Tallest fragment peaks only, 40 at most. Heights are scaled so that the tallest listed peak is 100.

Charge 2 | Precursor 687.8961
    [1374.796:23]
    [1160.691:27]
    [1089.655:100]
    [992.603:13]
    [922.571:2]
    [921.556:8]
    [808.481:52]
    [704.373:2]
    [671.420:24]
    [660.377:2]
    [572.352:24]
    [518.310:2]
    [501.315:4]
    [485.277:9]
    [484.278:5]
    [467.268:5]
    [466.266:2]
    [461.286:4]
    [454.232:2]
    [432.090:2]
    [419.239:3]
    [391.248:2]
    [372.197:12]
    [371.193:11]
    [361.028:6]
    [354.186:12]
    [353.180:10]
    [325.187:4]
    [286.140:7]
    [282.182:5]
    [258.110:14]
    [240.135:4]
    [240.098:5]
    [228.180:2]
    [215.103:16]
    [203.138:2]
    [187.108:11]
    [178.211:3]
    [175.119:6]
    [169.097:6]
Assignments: y1 at 175.119 | y5 at 501.315 | y6 at 572.352 | y7 at 671.420 | y8 at 808.481 | y9 at 921.556 | y9^2+ at 461.286 | y10 at 992.603 | y11 at 1089.655 | y12 at 1160.691 | b2 at 215.103 | b3 at 286.140 | b5 at 454.232 | b7 at 704.373 | a2 at 187.108 | int(AP) at 169.097 | int(APA) at 240.135 | int(PAL) at 282.182 | int(PALH) at 419.239 | int(PALHV) at 518.310
Peptide: DVAPALHVAALAAR [very high]
Formula: C61H103N19O17; Theoretical neutral mass: 1373.7779 Da; Bonds covered: 9 of 13; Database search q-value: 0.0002; Measured neutral mass: 1373.778 Da; Order taken from the database: D1-V2, A10-A13

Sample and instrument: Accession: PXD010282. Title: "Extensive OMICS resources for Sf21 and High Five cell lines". Species in the dataset: Spodoptera frugiperda and Trichoplusia ni. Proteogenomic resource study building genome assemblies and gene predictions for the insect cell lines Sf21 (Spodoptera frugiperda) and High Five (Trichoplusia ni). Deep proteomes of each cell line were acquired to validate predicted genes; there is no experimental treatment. The sample: strain: High Five; material: cells; extract: tryptic peptides, high pH reversed-phase prefractionated; method: MaxQuant Andromeda peak list, HCD FTMS. The peptides come from proteins digested with trypsin. Processing: isotope clusters collapsed and converted to charge 1; other peaks left as measured.